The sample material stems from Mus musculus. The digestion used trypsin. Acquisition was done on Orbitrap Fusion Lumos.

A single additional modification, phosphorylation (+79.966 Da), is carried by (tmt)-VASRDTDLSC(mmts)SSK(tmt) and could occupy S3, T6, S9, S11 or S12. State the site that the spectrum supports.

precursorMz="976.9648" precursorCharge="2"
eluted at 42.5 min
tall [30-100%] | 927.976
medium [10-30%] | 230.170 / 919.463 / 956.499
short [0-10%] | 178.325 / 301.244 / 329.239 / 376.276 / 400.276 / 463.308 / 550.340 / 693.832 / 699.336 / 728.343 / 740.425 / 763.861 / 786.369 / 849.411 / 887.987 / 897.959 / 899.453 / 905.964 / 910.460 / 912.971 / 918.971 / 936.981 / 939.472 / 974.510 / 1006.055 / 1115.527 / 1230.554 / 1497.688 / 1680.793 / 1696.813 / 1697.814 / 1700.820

With the modification on S3 there is a fit to y10++ at 693.832, y8 at 1115.527 and y9 at 1230.554; with it on T6 there is not. Checked against y5 at 786.369, y6 at 899.453 and y8 at 1115.527: S3 fits, no fit for S9. It is S3, and not S11, that fits y5 at 786.369, y6 at 899.453 and y8 at 1115.527. S3 bears the modification, and the peptide is (tmt)-VAS(ph)RDTDLSC(mmts)SSK(tmt).

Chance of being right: 99%
Ions assigned: cleaved tag = 230.170, a1 = 301.244, b1 = 329.239, y1 = 376.276, b2 = 400.276, y2 = 463.308, y3 = 550.340, y10++ = 693.832, y4 = 699.336, y11-H3PO4++ = 728.343, b5-H3PO4 = 740.425, y12-H3PO4++ = 763.861, y5 = 786.369, y6 = 899.453, precursor-H3PO4++ = 927.976, b7-H3PO4 = 956.499, y8 = 1115.527, y9 = 1230.554